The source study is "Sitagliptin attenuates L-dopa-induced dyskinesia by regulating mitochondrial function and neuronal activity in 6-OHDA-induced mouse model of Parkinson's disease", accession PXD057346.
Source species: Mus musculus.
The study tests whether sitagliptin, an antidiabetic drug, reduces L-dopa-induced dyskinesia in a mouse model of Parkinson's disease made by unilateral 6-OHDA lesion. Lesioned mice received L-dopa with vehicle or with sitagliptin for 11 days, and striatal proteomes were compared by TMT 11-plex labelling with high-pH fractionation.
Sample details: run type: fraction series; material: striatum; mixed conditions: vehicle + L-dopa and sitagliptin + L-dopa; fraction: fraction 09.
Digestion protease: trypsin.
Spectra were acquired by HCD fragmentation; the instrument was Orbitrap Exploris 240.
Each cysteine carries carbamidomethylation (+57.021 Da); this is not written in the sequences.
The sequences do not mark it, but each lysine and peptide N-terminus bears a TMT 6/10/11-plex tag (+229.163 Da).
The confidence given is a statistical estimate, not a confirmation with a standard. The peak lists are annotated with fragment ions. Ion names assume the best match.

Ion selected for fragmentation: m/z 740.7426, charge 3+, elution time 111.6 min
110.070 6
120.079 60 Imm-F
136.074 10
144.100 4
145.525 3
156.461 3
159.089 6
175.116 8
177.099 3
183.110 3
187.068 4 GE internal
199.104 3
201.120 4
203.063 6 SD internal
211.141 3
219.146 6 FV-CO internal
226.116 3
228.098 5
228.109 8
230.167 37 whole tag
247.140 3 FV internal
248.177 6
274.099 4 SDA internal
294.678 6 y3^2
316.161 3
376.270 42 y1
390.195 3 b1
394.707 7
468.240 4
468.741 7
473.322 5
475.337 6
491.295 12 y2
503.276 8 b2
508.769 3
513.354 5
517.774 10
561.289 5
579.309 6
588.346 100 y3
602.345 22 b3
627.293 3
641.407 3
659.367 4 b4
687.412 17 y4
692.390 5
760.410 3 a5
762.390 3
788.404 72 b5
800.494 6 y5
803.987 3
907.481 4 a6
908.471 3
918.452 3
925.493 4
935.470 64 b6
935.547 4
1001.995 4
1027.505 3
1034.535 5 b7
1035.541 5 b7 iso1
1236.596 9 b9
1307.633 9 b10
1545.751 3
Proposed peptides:
1. CLVGEFVSDALLVPDK: almost certain
Mods: only the fixed ones; Precursor mass error: -9.8 ppm; Bonds covered: 14 of 15; Source protein: Amyloid-beta precursor protein (App, P12023); Protein positions: 117-132; Neutral mass: 2219.206 Da